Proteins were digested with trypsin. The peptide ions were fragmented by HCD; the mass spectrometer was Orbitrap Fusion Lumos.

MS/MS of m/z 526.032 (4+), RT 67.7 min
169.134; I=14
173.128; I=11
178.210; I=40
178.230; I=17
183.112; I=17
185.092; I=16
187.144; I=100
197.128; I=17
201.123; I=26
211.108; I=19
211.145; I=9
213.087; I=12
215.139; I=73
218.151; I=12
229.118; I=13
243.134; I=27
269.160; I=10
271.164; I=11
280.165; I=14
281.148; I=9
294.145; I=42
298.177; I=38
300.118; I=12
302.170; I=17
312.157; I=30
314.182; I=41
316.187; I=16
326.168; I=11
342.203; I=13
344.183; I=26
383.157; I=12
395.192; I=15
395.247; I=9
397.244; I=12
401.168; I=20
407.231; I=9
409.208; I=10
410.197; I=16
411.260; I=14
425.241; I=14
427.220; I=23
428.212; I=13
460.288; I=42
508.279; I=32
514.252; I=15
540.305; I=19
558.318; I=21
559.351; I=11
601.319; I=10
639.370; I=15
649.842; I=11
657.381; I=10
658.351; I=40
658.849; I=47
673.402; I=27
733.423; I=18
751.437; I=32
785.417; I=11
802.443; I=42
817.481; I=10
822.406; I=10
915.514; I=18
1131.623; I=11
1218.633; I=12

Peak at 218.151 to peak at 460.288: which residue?
With a residue mass of 242.138, lysine (K) with a diglycine remnant of ubiquitin matches the gap of 242.137.

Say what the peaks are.
218.151 (y2), 460.288 (y3), 559.351 (y4), 673.402 (y5), 802.443 (y6), 915.514 (y7), 1218.633 (y10), 658.351 (y11++), 215.139 (b2), 316.187 (b3), 558.318 (b5), 657.381 (b6), 201.123 (y2-NH3), 785.417 (y6-NH3), 649.842 (y11-NH3++), 197.128 (b2-H2O), 298.177 (b3-H2O), 411.260 (b4-H2O), 540.305 (b5-H2O), 639.370 (b6-H2O), 187.144 (a2), 185.092 (PS internal), 211.108 (EV-H2O internal), 229.118 (EV internal), 243.134 (LE internal), 300.118 (PSD internal), 314.182 (K(gg)A internal), 326.168 (VEP internal), 342.203 (LEV internal), 344.183 (TLE internal), 401.168 (PSDT internal), 514.252 (PSDTI internal), 658.849 (y11++ M+1)

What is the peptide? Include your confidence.
TITLEVEPSDTIENVK(gg)AK
Estimated confidence: 99%

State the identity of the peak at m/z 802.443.
Peak m/z 802.443 -> y6: the last 6 residues (ENVKAK), charge 1+.

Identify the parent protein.
Ubiquitin-ribosomal protein eL40 fusion protein (UBA52, P62987), residues 12 to 29; number of other genes with the same peptide: 3.